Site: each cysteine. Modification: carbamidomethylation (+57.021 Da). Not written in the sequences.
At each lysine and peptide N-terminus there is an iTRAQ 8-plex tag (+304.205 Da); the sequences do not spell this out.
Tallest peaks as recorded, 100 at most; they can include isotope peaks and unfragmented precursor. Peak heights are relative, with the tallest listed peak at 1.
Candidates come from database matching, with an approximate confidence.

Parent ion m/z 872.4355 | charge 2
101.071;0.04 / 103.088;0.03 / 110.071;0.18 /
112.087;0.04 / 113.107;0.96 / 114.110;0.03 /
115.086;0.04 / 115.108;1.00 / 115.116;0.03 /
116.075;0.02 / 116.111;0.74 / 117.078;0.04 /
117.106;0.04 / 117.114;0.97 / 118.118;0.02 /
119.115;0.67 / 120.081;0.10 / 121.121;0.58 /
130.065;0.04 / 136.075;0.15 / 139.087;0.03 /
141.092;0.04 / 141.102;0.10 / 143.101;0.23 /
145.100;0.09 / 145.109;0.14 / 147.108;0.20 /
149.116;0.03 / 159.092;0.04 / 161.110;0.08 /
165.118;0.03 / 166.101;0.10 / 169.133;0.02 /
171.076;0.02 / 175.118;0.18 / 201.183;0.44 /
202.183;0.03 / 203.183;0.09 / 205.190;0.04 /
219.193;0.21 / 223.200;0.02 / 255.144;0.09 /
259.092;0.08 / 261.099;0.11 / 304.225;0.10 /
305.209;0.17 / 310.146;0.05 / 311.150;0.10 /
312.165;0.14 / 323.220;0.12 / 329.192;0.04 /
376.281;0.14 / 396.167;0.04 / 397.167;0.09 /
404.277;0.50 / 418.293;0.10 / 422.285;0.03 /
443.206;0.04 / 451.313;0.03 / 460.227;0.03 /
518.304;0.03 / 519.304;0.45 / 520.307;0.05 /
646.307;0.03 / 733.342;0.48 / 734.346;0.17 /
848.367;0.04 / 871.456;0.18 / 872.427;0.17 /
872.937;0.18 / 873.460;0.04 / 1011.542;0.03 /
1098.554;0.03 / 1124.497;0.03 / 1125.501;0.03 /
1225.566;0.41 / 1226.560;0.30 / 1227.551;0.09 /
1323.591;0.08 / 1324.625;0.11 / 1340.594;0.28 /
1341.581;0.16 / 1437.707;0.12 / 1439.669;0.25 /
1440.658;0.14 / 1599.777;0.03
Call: VN(deam)TYIDSWMGPR
Match confidence: 0.99
Molecular formula: C71[13C]7H118N19[15N]O23S; Monoisotopic mass: 1742.8605 Da; Precursor error: -2.3 ppm; Protein: Elongation of very long chain fatty acids protein 5 (ELO, E7EAV6); Residues: 8-19; Neutral mass: 1742.856 Da
Fragment ions: immonium R-NH3 at 112.087; tag reporter at 113.107; tag reporter at 114.110; tag reporter at 115.108; tag reporter at 115.116; tag reporter at 116.111; tag reporter at 117.106; tag reporter at 117.114; tag reporter at 118.118; tag reporter at 119.115; tag reporter at 121.121; immonium Y at 136.075; immonium W at 159.092; y1 at 175.118; y2-NH3 at 255.144; tag ion at 305.209; y3-NH3 at 312.165; y3 at 329.192; a1 at 376.281; b1 at 404.277; y4-NH3 at 443.206; y4 at 460.227; b2 at 519.304; b2 isotope at 520.307; y5 at 646.307; y6 at 733.342; y6 isotope at 734.346; y7 at 848.367; p 2+ at 872.427; b6 at 1011.542; b7 at 1098.554; y9 at 1124.497; y9 isotope at 1125.501; y10 at 1225.566; y10 isotope at 1226.560; y11 at 1340.594

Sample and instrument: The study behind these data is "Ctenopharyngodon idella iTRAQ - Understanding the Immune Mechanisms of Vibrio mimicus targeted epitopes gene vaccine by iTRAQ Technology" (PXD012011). The origin of the sample is Ctenopharyngodon idella. Digest: trypsin. Source instrument: Q Exactive.